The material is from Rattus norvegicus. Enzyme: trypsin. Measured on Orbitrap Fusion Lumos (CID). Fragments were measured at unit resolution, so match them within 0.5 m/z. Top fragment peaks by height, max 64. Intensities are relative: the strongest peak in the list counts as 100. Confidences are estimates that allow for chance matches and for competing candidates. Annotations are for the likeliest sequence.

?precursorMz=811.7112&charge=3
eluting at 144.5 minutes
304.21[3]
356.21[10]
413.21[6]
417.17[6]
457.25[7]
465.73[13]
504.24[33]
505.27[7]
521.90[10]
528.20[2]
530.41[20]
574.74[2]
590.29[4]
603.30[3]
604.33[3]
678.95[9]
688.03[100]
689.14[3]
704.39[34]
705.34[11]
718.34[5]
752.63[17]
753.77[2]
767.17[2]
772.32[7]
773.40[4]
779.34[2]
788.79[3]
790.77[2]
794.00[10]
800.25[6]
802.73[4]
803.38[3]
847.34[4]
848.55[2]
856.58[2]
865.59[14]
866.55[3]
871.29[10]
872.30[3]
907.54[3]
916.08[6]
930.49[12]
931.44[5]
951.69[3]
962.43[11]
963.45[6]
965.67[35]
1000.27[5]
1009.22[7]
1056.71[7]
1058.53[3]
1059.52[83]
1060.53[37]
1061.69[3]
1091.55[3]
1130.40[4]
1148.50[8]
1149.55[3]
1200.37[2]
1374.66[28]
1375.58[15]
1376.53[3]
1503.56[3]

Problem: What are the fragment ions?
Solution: y2 +ER (304.21); y3 +L (417.17); y4 +S (504.24); y5 +V (603.30); y6 +D (718.34); y7 +E (847.34); y8 +D (962.43); y9 +E (1091.55); y10 +G (1148.50); y10^2 (574.74); y12 +PE (1374.66); y12^2 (688.03); y13 +E (1503.56); y13^2 (752.63); y15^2 +PE (865.59); b3 +[+229.1629]-VFN (590.29); b4 +N (704.39); b6 +PE (930.49); b6^2 (465.73); b7 +E (1059.52); b7^2 (530.41); b12^2 (794.00); b14^2 +ED (916.08); b15^2 +V (965.67); y12-H2O^2 (678.95); y4 isotope (505.27); b4 isotope (705.34); b6 isotope (931.44); y8 isotope (963.45); b7 isotope (1060.53); y10 isotope (1149.55); y12 isotope (1375.58)

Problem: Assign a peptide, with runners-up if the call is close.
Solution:
1. [+229.1629]-VFNNPEEPEGEDEDVSLER 99%

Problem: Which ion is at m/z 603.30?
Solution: m/z 603.30 corresponds to y5, i.e. the last 5 residues (VSLER), charge 1+.

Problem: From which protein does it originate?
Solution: ATP-binding cassette, subfamily A (ABC1), member 8a (Abca8a, D3ZCF8), residues 1247 to 1265 (shared; other genes: 1).

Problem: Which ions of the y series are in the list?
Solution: y2, y3, y4, y5, y6, y7, y8, y9, y10, y12, y13 and y15.

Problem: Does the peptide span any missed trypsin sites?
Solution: None present.